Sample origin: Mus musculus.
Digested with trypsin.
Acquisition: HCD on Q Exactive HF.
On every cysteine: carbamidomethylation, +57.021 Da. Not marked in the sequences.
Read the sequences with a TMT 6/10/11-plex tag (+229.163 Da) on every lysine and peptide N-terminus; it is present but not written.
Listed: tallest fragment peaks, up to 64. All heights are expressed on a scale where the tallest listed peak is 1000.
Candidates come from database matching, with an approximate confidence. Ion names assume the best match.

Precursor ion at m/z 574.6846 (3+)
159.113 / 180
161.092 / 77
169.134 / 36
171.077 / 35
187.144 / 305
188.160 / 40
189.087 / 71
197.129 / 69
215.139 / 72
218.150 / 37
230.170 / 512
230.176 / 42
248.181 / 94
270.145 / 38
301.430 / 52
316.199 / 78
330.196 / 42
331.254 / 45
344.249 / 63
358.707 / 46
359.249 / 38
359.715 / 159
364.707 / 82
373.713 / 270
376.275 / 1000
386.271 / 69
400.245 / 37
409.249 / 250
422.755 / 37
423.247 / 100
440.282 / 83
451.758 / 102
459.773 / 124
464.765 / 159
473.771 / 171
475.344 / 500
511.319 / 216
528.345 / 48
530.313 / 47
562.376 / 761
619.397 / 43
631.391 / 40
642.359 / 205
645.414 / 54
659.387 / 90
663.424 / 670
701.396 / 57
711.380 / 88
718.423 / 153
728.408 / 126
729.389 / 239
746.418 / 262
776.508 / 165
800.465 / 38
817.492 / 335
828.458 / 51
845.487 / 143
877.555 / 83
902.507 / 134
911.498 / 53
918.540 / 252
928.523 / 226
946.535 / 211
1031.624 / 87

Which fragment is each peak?
- 376.275: y(1)
- 475.344: y(2)
- 562.376: y(3)
- 663.424: y(4)
- 776.508: y(5)
- 877.555: y(6)
- 386.271: b(1)
- 528.345: b(3)
- 659.387: b(4)
- 330.196: b(4)^2
- 746.418: b(5)
- 373.713: b(5)^2
- 845.487: b(6)
- 423.247: b(6)^2
- 946.535: b(7)
- 473.771: b(7)^2
- 530.313: b(8)^2
- 359.249: y(1)-NH3
- 645.414: y(4)-H2O
- 440.282: b(2)-NH3
- 511.319: b(3)-NH3
- 642.359: b(4)-NH3
- 728.408: b(5)-H2O
- 729.389: b(5)-NH3
- 364.707: b(5)-H2O^2
- 828.458: b(6)-NH3
- 928.523: b(7)-H2O
- 464.765: b(7)-H2O^2
- 631.391: a(4)
- 718.423: a(5)
- 817.492: a(6)
- 918.540: a(7)
- 161.092: TS-CO internal
- 171.077: TS-H2O internal
- 187.144: TL-CO internal
- 189.087: TS internal
- 197.129: TL-H2O internal
- 215.139: TL internal
- 230.170: cleaved tag

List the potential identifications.
RAAMSVTLTSVK, probability 99%

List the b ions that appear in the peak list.
b1, b3, b4, b5, b6, b7 and b8.

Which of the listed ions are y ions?
y1, y2, y3, y4, y5 and y6.